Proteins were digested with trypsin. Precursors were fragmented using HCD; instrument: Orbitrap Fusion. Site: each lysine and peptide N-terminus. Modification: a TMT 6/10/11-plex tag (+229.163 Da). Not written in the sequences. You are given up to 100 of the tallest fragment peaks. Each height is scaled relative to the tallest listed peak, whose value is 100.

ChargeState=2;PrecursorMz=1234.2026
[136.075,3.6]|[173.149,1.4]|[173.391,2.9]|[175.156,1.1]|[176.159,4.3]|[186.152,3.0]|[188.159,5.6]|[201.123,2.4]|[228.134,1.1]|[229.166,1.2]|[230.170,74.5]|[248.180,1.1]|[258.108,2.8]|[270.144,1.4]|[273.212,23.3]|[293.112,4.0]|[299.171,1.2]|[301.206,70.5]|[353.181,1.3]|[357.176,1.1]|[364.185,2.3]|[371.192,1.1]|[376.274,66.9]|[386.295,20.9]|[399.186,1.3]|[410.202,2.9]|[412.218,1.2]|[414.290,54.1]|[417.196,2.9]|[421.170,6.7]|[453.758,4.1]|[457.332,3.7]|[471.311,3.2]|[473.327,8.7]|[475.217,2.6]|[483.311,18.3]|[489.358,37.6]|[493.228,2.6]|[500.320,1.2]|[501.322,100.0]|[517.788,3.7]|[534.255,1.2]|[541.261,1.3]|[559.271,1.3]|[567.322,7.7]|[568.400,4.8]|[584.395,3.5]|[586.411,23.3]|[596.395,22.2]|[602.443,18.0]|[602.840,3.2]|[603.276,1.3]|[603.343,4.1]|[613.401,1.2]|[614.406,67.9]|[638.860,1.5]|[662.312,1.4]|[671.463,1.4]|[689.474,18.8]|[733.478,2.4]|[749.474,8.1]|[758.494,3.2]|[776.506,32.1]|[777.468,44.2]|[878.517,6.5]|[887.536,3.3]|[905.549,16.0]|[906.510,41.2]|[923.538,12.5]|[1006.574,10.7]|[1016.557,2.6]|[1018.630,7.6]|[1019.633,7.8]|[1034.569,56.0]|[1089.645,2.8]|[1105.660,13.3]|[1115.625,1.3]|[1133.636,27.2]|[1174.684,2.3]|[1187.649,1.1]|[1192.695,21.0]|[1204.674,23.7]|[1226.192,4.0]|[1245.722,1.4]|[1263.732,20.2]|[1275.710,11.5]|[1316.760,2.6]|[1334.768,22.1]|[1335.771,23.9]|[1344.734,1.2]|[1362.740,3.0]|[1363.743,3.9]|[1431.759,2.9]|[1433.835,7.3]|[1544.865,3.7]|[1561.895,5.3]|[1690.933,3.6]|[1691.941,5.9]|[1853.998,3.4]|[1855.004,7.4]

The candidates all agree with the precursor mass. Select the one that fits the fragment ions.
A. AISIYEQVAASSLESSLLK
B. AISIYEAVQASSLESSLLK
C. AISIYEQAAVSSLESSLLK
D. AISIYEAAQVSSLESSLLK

Answer: A

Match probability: 99%
Labelled peaks:
136.08  Y immonium
201.12  internal IS
228.13  internal QV
230.17  cleaved tag
258.11  internal EQ
273.21  a1
293.11  internal YE
299.17  internal QVA
301.21  b1
357.18  internal EQV
364.19  internal SIY
376.27  y1
386.30  a2
414.29  b2
417.20  internal SSLE
421.17  internal YEQ
473.33  a3
483.31  b3-H2O
489.36  y2
493.23  internal SIYE
501.32  b3
534.26  internal IYEQ
586.41  a4
596.40  b4-H2O
602.44  y3
614.41  b4
671.46  y4-H2O
689.47  y4
749.47  a5
758.49  y5-H2O
776.51  y5
777.47  b5
878.52  a6
887.54  y6-H2O
905.55  y6
906.51  b6
1006.57  a7
1016.56  b7-H2O
1018.63  y7
1019.63  y7 iso1
1034.57  b7
1105.66  y8
1115.63  b8-H2O
1133.64  b8
1174.68  y9-H2O
1187.65  b9-NH3
1192.70  y9
1204.67  b9
1245.72  y10-H2O
1263.73  y10
1275.71  b10
1316.76  y11-H2O
1334.77  y11
1335.77  y11 iso1
1344.73  b11-H2O
1362.74  b11
1363.74  b11 iso1
1431.76  b12-H2O
1433.84  y12
1561.90  y13
1690.93  y14
1691.94  y14 iso1
1854.00  y15
1855.00  y15 iso1